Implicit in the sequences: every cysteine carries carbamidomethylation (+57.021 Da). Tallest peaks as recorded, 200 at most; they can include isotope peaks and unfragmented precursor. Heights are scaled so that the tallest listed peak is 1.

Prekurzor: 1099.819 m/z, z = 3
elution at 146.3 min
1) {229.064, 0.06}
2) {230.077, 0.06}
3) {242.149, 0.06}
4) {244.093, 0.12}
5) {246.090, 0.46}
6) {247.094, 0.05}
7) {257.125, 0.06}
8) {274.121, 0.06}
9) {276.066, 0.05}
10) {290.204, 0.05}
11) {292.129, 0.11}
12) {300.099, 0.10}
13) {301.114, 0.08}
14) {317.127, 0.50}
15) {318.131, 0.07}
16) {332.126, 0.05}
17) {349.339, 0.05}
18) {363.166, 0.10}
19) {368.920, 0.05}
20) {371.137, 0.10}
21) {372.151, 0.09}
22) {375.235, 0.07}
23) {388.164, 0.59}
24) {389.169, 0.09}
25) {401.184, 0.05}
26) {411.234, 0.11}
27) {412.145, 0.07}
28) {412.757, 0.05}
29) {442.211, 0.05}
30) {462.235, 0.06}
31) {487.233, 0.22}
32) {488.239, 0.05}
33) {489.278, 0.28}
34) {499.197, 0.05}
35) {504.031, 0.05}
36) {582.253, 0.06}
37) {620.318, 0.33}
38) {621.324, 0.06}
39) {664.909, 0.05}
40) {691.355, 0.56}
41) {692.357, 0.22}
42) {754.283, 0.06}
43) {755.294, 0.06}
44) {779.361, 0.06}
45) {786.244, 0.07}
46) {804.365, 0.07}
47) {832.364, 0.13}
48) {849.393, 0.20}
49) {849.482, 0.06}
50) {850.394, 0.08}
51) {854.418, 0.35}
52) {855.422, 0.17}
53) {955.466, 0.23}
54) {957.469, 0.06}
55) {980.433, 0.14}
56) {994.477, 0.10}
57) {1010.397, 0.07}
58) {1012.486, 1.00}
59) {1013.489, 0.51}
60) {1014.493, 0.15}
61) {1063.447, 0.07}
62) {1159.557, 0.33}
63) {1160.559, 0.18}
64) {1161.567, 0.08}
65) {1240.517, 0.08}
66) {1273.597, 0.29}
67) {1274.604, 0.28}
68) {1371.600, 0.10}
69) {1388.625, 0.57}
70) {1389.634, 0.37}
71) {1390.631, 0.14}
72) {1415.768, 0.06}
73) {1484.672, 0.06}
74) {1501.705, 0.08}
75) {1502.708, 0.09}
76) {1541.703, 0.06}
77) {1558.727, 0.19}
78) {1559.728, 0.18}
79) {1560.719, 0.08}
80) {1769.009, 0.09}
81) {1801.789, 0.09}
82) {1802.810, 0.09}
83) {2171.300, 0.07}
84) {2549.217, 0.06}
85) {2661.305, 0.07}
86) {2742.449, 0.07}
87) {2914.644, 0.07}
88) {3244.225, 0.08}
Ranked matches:
* NMAAVYQAMMEAGQDQGIDNFGTYAMNSLR (confidence 0.99)
Modified residues: none | Elemental formula: C138H213N39O47S4 | Calculated monoisotopic mass: 3296.4359 Da | Species: Sparus aurata | Precursor neutral mass: 3296.435 Da | Order not shown by the fragments: N1-M2, Y6-A8, M10-E11, A12-Q16, S28-R30
Peak assignments: 1012.486 = y9, 388.164 = b4, 1388.625 = y12, 691.355 = y6, 1013.489 = y9 iso1, 317.127 = b3, 246.090 = b2, 1389.634 = y12 iso1, 854.418 = y7, 620.318 = y5, 1159.557 = y10, 1273.597 = y11, 489.278 = y4, 1274.604 = y11 iso1, 955.466 = y8, 692.357 = y6 iso1, 487.233 = b5, 849.393 = b8, 1558.727 = y14, 1559.728 = y14 iso1, 1160.559 = y10 iso1, 855.422 = y7 iso1, 1014.493 = y9 iso2, 1390.631 = y12 iso2, 980.433 = b9, 832.364 = b8-NH3, 244.093 = int(QD), 292.129 = int(YQ), 363.166 = int(YQA), 300.099 = b3-NH3, 371.137 = b4-NH3, 1371.600 = y12-NH3, 994.477 = y9-H2O, 389.169 = b4 iso1, 1502.708 = y13 iso1, 372.151 = int(QDQ), 850.394 = b8 iso1, 301.114 = int(GQD), 1240.517 = b11, 1560.719 = y14 iso2, 1161.567 = y10 iso2, 1501.705 = y13, 318.131 = b3 iso1, 375.235 = y3, 1484.672 = y13-NH3, 274.121 = int(MAA), 621.324 = y5 iso1, 242.149 = int(AAV), 257.125 = int(AGQ), 1541.703 = y14-NH3, 230.077 = int(DN), 462.235 = int(AVYQ), 229.064 = b2-NH3, 332.126 = int(MEA), 488.239 = b5 iso1, 247.094 = b2 iso1

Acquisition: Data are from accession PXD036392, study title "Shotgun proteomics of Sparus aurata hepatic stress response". Species: Sparus aurata. Liver proteins extracted in urea/thiourea/CHAPS, cleaned up, SP3 digestion with Trypsin/LysC; 500 ng peptides on nanoLC (50 cm C18 EASY-Spray) coupled to Q Exactive, positive-mode DDA top-10 HCD, label-free. The digestion used trypsin. Instrument = Q Exactive.